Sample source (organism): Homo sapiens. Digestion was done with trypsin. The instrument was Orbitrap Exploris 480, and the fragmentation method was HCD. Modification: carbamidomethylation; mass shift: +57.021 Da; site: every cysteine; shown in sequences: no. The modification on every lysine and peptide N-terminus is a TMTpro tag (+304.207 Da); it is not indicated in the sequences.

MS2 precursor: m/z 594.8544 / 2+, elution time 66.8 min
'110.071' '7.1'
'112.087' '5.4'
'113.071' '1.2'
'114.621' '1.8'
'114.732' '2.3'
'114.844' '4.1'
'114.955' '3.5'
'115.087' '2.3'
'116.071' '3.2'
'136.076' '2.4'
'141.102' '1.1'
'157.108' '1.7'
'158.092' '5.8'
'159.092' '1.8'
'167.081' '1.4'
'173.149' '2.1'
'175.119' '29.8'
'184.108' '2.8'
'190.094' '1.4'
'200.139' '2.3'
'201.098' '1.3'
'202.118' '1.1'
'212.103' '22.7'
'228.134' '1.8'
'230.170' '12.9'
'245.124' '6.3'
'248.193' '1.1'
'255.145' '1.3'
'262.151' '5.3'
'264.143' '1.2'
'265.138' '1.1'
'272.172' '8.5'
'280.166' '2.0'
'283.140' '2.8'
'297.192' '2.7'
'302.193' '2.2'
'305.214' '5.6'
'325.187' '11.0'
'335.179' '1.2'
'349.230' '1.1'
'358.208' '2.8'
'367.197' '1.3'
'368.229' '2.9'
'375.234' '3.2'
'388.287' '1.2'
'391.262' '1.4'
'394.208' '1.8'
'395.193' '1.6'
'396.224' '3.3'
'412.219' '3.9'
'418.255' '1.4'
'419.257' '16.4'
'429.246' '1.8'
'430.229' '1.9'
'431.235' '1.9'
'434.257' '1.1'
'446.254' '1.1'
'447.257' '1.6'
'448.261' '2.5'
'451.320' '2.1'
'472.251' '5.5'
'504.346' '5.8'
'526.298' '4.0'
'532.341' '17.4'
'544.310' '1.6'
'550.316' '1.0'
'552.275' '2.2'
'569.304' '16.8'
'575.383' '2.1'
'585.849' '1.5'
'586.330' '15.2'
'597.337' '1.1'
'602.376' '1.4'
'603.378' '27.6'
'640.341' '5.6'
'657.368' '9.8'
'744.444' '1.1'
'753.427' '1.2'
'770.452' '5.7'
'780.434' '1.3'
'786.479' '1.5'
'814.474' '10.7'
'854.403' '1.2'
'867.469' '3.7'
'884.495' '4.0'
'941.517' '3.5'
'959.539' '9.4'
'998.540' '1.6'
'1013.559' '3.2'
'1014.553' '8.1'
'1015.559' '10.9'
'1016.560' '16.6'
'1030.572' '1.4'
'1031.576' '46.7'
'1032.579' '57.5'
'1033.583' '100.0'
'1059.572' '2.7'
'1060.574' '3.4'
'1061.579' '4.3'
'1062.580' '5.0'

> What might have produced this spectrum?
#1 NIAPNISR 99%

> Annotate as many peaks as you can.
175.119 is y1 +R, 262.151 is y2 +S, 375.234 is y3 +I, 586.330 is y5 +PN, 657.368 is y6 +A, 770.452 is y7 +I, 419.257 is b1 +N, 532.341 is b2 +I, 603.378 is b3 +A, 814.474 is b5 +PN, 157.108 is y1-H2O, 158.092 is y1-NH3, 245.124 is y2-NH3, 358.208 is y3-NH3, 472.251 is y4-NH3, 569.304 is y5-NH3, 640.341 is y6-NH3, 753.427 is y7-NH3, 391.262 is a1, 504.346 is a2, 575.383 is a3, 786.479 is a5, 585.849 is parent-H2O 2+, 283.140 is int APN, 325.187 is int PNI, 396.224 is int IAPN, 412.219 is int PNIS, 112.087 is Imm-R-NH3, 305.214 is tag ion

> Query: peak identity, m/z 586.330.
Ion: y5. m/z: 586.330. Corresponds to the last 5 residues (PNISR), charge 1+.

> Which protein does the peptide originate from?
Serrate RNA effector molecule homolog (SRRT, Q9BXP5), residues 427 to 434.